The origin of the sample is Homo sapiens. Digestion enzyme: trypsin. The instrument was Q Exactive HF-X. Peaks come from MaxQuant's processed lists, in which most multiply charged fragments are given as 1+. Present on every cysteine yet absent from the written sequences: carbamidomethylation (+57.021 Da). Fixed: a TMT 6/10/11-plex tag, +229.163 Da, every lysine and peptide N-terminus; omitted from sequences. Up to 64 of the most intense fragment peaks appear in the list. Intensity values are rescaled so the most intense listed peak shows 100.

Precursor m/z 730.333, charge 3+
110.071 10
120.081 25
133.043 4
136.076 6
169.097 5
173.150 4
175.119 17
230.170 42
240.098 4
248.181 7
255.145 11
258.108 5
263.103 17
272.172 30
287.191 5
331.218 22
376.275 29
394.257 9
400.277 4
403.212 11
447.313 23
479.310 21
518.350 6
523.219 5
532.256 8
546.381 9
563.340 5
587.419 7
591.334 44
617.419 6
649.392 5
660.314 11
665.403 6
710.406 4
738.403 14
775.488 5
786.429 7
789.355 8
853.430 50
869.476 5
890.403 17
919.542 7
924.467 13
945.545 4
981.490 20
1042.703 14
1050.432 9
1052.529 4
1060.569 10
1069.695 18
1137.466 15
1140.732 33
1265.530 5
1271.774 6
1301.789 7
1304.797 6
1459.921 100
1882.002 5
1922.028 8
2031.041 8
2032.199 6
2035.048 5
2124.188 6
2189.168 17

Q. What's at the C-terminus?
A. The residue is arginine (R).

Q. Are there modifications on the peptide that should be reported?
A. No reportable modification.

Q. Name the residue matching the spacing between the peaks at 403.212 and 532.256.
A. Observed 129.044, residue mass 129.043, matched to glutamate (E).

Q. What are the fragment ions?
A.
- 175.119: y1 +R
- 272.172: y2 +P
- 403.212: y3 +M
- 532.256: y4 +E
- 660.314: y5 +Q
- 789.355: y6 +E
- 890.403: y7 +T
- 1050.432: y8 +C
- 1137.466: y9 +S
- 1265.530: y11 +GA
- 331.218: b1 +T
- 591.334: b3 +PY
- 738.403: b4 +F
- 853.430: b5 +D
- 924.467: b6 +A
- 981.490: b7 +G
- 1052.529: b8 +A
- 255.145: y2-NH3
- 400.277: a2
- 563.340: a3
- 710.406: a4
- 240.098: internal EQ-H2O
- 258.108: internal EQ
- 263.103: internal FD
- 523.219: internal PYFD
- 120.081: Imm-F
- 133.043: Imm-C(cam)
- 136.076: Imm-Y
- 230.170: tag ion

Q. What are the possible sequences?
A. {"TPYFDAGASCTEQEMPR": "confident"}

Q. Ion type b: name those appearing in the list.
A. b1, b3, b4, b5, b6, b7 and b8.

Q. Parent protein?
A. Nectin-2 (NECTIN2, Q92692), residues 437 to 453.

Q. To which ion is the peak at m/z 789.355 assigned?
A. The ion y6 accounts for m/z 789.355: the last 6 residues (EQEMPR), charge 1+.